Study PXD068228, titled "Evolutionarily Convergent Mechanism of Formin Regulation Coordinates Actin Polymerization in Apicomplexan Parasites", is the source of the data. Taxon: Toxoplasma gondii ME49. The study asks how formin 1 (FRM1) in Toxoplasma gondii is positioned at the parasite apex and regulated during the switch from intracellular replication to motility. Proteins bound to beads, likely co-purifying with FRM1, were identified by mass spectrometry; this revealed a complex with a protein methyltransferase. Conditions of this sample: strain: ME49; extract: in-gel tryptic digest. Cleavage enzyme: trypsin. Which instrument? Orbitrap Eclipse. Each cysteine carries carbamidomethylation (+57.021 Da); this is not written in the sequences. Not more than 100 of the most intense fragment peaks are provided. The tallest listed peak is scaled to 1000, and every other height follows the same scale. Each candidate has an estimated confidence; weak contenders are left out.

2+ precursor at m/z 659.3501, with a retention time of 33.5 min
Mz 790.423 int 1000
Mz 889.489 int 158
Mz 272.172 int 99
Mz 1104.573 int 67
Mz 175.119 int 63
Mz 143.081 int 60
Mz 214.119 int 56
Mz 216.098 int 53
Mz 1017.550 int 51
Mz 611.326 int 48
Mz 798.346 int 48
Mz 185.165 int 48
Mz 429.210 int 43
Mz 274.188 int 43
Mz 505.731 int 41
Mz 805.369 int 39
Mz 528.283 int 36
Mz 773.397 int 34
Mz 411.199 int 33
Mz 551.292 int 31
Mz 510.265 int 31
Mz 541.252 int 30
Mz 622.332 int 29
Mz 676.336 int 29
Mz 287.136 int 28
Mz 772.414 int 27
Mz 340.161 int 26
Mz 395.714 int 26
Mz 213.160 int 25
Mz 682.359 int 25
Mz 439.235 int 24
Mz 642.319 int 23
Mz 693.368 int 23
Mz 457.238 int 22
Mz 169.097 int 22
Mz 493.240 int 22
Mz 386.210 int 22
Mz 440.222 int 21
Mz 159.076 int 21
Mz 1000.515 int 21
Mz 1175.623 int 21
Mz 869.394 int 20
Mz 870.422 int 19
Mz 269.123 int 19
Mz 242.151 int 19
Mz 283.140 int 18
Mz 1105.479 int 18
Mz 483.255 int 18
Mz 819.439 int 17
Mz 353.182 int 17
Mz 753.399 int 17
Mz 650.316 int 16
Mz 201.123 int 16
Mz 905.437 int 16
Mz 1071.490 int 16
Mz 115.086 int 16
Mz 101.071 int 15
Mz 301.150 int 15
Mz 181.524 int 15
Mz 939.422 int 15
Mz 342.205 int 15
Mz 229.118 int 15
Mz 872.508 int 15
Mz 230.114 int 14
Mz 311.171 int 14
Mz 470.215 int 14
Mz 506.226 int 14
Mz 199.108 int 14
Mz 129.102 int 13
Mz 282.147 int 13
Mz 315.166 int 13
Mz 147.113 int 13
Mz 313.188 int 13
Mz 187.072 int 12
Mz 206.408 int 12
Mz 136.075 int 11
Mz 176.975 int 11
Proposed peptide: AAASQVPAAGYGVR (very high, 99%)
Elemental formula: C57H92N18O18 | Theoretical neutral mass: 1316.6837 Da | Bonds covered: 10 of 13 | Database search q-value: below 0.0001 | Protein match: peptidylprolyl isomerase (TGME49_243410, S8FA21) | Location: 464-477 | Neutral mass: 1316.686 Da
Peaks accounted for:
- y_1, 175.12
- y_2, 274.19
- y_5, 551.29
- y_6, 622.33
- y_7, 693.37
- y_8, 790.42
- y_8^2, 395.71
- y_9, 889.49
- y_10, 1017.55
- y_11, 1104.57
- y_12, 1175.62
- b_2, 143.08
- b_3, 214.12
- b_4, 301.15
- b_5, 429.21
- b_6, 528.28
- y_7-NH3, 676.34
- y_8-NH3, 773.40
- y_10-NH3, 1000.52
- b_4-H2O, 283.14
- b_5-H2O, 411.20
- b_6-H2O, 510.27
- a_2, 115.09
- int(AS), 159.08
- int(PA), 169.10
- int(SQ), 216.10
- int(AAS), 230.11
- int(ASQ-H2O), 269.12
- int(ASQ), 287.14
- int(SQV), 315.17
- immonium Q, 101.07
- immonium Y, 136.08